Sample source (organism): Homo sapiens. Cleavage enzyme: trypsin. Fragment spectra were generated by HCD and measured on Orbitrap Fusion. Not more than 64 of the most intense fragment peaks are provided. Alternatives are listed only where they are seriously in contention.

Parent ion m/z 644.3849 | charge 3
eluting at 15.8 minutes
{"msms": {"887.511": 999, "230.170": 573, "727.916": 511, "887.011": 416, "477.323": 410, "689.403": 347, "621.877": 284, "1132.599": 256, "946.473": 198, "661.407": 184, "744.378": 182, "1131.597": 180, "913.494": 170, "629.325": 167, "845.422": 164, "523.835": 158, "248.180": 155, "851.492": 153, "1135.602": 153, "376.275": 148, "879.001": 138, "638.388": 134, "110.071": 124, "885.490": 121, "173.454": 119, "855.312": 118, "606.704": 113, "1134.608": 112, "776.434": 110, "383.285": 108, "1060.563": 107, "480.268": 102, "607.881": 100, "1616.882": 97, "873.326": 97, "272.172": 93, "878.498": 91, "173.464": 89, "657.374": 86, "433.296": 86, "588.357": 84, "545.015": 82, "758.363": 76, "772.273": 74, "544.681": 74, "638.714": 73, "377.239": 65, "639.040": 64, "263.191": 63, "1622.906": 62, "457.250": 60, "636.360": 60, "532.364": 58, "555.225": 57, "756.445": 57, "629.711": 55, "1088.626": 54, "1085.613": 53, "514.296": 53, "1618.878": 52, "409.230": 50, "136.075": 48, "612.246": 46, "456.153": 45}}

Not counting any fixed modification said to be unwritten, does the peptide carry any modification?
Yes, acetylation on the N-terminus, a TMT 6/10/11-plex tag on K4, a TMT 6/10/11-plex tag on K7 and a TMT 6/10/11-plex tag on K11.

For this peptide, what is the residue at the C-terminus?
K, lysine.

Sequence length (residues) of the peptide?
It contains 11 residues.

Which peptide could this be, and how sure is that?
#1 [+42.0106]-AGEK[+229.1629]VEK[+229.1629]PDTK[+229.1629] (secure)

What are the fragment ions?
- tag ion, 230.170
- b9++, 727.916
- y2, 477.323
- y4, 689.403
- b7++, 621.877
- y5++, 523.835
- y1, 376.275
- p-H2O+++, 638.388
- b6, 885.490
- y10+++, 606.704
- b4, 657.374
- y6++, 588.357
- y8+++ M+1, 545.015
- y8+++, 544.681
- p-NH3+++, 638.714
- b5, 756.445